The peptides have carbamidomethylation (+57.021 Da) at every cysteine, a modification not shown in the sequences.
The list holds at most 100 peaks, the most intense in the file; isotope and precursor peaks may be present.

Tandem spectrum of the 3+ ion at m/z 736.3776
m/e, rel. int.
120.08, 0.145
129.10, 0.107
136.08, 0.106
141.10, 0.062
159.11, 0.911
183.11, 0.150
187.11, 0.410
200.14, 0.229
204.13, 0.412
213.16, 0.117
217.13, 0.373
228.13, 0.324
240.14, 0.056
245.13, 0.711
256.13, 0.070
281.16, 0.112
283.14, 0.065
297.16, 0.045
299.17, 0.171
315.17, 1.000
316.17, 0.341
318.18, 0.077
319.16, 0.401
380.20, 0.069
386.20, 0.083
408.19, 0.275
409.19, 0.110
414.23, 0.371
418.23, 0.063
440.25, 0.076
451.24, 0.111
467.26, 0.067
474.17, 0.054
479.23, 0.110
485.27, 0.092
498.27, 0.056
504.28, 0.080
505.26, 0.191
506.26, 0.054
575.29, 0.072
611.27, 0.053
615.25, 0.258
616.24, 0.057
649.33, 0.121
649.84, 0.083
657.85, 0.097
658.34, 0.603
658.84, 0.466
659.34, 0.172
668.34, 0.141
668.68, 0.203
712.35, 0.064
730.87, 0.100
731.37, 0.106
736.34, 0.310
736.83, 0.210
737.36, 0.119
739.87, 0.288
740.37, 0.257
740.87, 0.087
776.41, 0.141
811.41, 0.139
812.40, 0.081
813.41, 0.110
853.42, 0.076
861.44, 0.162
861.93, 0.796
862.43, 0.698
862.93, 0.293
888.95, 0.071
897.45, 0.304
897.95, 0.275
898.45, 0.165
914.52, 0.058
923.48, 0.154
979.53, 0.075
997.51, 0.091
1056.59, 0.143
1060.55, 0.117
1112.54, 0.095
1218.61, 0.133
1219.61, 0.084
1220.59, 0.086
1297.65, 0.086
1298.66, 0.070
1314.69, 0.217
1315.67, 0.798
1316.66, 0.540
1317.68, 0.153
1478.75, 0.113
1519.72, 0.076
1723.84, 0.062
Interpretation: SVQVAPFYPGTHFTAVSVN(deam)GK
Estimated confidence: near certain, 99%
Modified residues: deamidation on N19 | Molecular formula: C102H151N25O30 | Calculated mass: 2206.1059 Da | Explained intensity: 77% | Bonds covered: 15 of 20 | Protein's organism: Aspergillus oryzae | Neutral mass: 2206.111 Da | Order not fixed by the main ion series: S1-V2, G10-T11, T14-V16, G20-K21
Fragment ions: 315.17 b3; 159.11 a2; 1315.67 y13; 861.93 y16^2+; 245.13 int(PF); 862.43 y16^2+ isotope; 658.34 y13^2+; 1316.66 y13 isotope; 658.84 y13^2+ isotope; 204.13 y2; 187.11 b2; 319.16 y3; 217.13 int(PF-CO); 414.23 b4; 316.17 int(APF); 228.13 int(VQ); 897.45 y17^2+; 862.93 y16^2+ 2nd isotope; 739.87 y14^2+; 897.95 y17^2+ isotope; 408.19 int(PFY); 740.37 y14^2+ isotope; 200.14 int(VQ-CO); 505.26 y5; 299.17 int(QVA); 898.45 y17^2+ 2nd isotope; 923.48 y9; 120.08 imm. F; 776.41 y8; 1218.61 y12; 649.33 y13-H2O^2+; 1060.55 y10; 1478.75 y14; 479.23 int(APFY); 409.19 int(PFY) isotope; 813.41 y15^2+; 129.10 y1-H2O; 136.08 imm. Y; 731.37 y14-H2O^2+ isotope; 730.87 y14-H2O^2+; 485.27 b5; 740.87 y14^2+ 2nd isotope; 1297.65 y13-H2O; 1219.61 y12 isotope; 649.84 y13-H2O^2+ isotope; 853.42 y16-NH3^2+; 888.95 y17-NH3^2+; 256.13 int(PGT); 1298.66 y13-H2O isotope; 380.20 y8-NH3^2+; 467.26 b5-H2O; 418.23 y4; 506.26 y5 isotope; 297.16 b3-H2O

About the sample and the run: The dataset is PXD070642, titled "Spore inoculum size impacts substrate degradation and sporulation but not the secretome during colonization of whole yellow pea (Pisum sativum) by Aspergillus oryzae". Organisms in this study: Lathyrus oleraceus and Aspergillus oryzae RIB40. Experimental condition: material: aqueous extract of colonized pea; time: 7 days; medium: whole yellow pea (solid-state fermentation). Proteins were cut into peptides with trypsin. MS instrument: Orbitrap Exploris 480.